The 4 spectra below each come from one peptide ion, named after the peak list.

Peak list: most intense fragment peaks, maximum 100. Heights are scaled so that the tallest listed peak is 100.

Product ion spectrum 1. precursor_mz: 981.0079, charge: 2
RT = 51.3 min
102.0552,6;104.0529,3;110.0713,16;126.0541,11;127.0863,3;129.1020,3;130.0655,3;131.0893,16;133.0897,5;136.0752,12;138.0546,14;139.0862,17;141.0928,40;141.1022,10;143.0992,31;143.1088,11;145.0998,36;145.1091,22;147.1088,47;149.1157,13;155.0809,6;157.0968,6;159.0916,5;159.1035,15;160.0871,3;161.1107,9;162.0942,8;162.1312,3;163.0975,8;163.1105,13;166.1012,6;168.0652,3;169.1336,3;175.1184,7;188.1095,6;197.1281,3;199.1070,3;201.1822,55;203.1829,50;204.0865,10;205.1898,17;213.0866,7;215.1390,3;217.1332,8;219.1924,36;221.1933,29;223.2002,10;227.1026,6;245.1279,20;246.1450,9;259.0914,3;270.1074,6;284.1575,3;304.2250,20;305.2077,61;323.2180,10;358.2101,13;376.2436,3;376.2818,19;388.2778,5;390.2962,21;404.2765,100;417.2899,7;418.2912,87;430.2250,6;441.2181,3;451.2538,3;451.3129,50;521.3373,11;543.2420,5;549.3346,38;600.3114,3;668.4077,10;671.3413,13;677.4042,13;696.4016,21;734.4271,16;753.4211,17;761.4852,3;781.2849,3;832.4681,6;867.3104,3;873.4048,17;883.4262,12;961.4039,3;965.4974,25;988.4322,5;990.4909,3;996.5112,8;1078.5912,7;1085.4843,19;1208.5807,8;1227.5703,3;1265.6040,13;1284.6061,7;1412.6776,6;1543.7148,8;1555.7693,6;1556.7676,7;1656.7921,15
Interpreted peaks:
418.2912	b1
305.2077	cleaved tag
451.3129	y1
549.3346	b2
965.4974	b6
390.2962	a1
696.4016	b3
753.4211	b4
734.4271	y4
1265.6040	y9
677.4042	y3
883.4262	y5
521.3373	a2
668.4077	a3
1208.5807	y8
996.5112	y6
1543.7148	y11
1078.5912	b7
1284.6061	b9
1412.6776	y10
102.0552	imm. E
270.1074	internal GPD
832.4681	b5-H2O
104.0529	imm. M
1227.5703	b8
Candidate peptides:
  [+304.2054]-IMFGPDIC[+45.9877]GPEK[+304.2054]: 99%
Error: -3.5 ppm; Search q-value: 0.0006; Residues whose order the peaks leave open: P5-D6, P10-E11

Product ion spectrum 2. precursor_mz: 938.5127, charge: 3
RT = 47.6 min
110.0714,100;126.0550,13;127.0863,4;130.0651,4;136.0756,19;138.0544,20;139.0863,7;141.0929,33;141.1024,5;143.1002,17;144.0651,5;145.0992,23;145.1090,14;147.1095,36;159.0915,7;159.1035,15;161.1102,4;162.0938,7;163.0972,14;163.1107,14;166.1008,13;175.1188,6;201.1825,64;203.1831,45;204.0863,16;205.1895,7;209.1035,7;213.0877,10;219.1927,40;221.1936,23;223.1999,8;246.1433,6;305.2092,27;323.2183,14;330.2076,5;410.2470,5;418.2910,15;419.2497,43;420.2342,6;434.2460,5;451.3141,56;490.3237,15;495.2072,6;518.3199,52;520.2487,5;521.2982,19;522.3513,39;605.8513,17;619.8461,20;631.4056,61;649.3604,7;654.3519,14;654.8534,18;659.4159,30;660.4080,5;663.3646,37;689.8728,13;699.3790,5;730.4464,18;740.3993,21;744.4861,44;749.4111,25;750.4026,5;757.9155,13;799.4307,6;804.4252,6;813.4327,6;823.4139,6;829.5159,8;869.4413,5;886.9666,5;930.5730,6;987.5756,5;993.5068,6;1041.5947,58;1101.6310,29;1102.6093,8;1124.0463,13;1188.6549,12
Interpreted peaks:
110.0714	imm. H
631.4056	b3
1041.5947	y7
451.3141	y1
518.3199	b2
744.4861	b4
419.2497	b1
522.3513	y2
663.3646	b9++
659.4159	y3
1101.6310	b7
305.2092	cleaved tag
749.4111	b11++
740.3993	b11-H2O++
619.8461	b8++
521.2982	y7++
730.4464	y4
654.8534	b9-NH3++
490.3237	a2
654.3519	b9-H2O++
689.8728	b10-H2O++
1188.6549	y8
213.0877	internal PD
829.5159	y5
209.1035	internal AH
159.0915	imm. W
813.4327	b12++
930.5730	b5
495.2072	internal WGNH
804.4252	b12-H2O++
987.5756	b6
886.9666	b13++
330.2076	y3++
520.2487	internal PDVAH
Candidate peptides:
  [+304.2054]-NVIIWGNHSATQFPDVAHAK[+304.2054]: 99%
Error: -2.5 ppm; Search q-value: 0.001; Residues whose order the peaks leave open: A10-T11, P14-D15

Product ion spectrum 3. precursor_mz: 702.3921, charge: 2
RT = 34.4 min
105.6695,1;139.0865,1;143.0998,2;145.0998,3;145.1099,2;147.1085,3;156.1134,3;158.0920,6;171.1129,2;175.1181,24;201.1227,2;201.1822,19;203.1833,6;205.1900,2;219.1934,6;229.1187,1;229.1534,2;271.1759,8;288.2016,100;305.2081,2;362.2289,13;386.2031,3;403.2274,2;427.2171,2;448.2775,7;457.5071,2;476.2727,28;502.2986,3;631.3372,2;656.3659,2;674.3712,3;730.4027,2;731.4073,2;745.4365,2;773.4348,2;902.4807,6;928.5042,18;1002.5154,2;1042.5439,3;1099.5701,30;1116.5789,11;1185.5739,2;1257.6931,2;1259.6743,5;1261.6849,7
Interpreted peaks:
288.2016	y2
476.2727	b2
175.1181	y1
928.5042	y8
362.2289	b1
1116.5789	b8
271.1759	y2-NH3
448.2775	a2
158.0920	y1-NH3
902.4807	b6
386.2031	y3-NH3
502.2986	y4
674.3712	b4
1042.5439	y9
773.4348	b5
427.2171	internal PTVE
403.2274	y3
631.3372	y5
656.3659	b4-H2O
305.2081	cleaved tag
730.4027	y6
201.1227	internal TV
229.1187	internal VE
Candidate peptides:
  [+304.2054]-GNPTVEVDLR: 99%
Error: -1.9 ppm; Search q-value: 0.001; Residues whose order the peaks leave open: P3-T4

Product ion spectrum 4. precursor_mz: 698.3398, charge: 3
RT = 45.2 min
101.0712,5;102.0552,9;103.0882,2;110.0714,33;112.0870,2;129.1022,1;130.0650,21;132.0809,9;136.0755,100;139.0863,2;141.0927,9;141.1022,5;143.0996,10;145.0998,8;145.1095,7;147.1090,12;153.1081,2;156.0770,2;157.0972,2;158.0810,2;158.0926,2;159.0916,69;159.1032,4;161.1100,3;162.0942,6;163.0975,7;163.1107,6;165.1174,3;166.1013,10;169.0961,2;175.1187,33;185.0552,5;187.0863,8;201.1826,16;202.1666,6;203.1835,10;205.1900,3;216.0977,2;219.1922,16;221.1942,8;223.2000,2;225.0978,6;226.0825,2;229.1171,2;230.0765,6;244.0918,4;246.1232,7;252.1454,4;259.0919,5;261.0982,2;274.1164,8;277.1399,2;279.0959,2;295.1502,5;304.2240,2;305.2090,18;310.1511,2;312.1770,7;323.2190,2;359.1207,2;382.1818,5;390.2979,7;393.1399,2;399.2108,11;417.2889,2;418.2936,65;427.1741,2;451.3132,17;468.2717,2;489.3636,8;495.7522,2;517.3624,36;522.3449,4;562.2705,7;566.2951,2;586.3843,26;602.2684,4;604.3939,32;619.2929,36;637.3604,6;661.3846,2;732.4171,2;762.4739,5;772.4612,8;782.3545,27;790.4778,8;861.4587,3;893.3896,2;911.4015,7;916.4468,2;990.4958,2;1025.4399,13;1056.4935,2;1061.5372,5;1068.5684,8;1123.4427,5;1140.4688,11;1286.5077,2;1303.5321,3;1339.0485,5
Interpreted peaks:
136.0755	imm. Y
159.0916	imm. W
418.2936	b1
517.3624	b2
619.2929	y5
175.1187	y1
110.0714	imm. H
604.3939	b3
782.3545	y6
586.3843	b3-H2O
1025.4399	y8
1140.4688	y9
399.2108	y3
102.0552	imm. E
772.4612	b4-H2O
1068.5684	b6
790.4778	b4
274.1164	internal SW
489.3636	a2
562.2705	y4
390.2979	a1
246.1232	internal SW-CO
911.4015	y7
312.1770	y2
230.0765	internal DN
225.0978	internal SH
382.1818	y3-NH3
295.1502	y2-NH3
1123.4427	y9-NH3
602.2684	y5-NH3
244.0918	internal NE
1303.5321	y10
216.0977	internal NE-CO
158.0926	y1-NH3
893.3896	y7-H2O
112.0870	imm. R-NH3
279.0959	internal YD
1286.5077	y10-NH3
226.0825	internal NE-H2O
359.1207	internal DNE
310.1511	y5++
393.1399	internal YDN
Candidate peptides:
  [+304.2054]-LVSWYDNEYGYSHR: 99%
Error: +0.9 ppm; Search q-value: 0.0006; Residues whose order the peaks leave open: none

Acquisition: The sample under study is from Trichinella pseudospiralis. ES proteins digested enzymatically, labelled with iTRAQ (113/117 USA, 114/118 AUS, 115/119 RUS), pooled and fractionated; LC-MS/MS on Q Exactive. enzyme=trypsin. Instrument for these spectra: Q Exactive.